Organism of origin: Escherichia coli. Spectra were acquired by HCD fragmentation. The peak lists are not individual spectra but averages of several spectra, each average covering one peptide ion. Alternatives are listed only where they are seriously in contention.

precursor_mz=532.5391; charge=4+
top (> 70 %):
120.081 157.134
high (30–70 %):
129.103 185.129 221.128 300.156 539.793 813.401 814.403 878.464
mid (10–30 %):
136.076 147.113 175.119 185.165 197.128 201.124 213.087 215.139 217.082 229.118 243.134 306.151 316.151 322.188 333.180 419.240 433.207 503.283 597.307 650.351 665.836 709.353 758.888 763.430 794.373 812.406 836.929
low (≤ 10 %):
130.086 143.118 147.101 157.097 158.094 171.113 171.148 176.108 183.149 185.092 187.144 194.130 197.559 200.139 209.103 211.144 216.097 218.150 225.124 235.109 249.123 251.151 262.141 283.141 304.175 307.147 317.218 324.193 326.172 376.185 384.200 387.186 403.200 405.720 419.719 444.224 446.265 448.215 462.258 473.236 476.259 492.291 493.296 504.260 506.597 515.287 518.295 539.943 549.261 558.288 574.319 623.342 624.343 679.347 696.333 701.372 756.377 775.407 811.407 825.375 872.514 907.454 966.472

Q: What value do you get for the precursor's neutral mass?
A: The calculation (m/z − 1.00728) × 4 returns 2126.127 Da.

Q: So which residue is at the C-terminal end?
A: The residue is arginine (R).

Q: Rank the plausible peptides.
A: ELVLGVVSHN[Deamidated]FRPEFINR
Confidence in the match: 0.98

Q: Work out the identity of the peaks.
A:
ion	m/z
y1	175.119
y6	775.407
y8 2+	539.793
y9 2+	597.307
y10 2+	665.836
y10 3+	444.224
y11 2+	709.353
y11 3+	473.236
y12 2+	758.888
y14 2+	836.929
y14 3+	558.288
b2	243.134
y1-NH3	158.094
b2-H2O	225.124
b3-H2O	324.193
a2	215.139
imm F	120.081

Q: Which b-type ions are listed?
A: b2.

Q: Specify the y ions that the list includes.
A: y1, y6, y8, y9, y10, y11, y12 and y14.

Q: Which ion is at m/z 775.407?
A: m/z 775.407 is y6: the last 6 residues (PEFINR), charge 1+.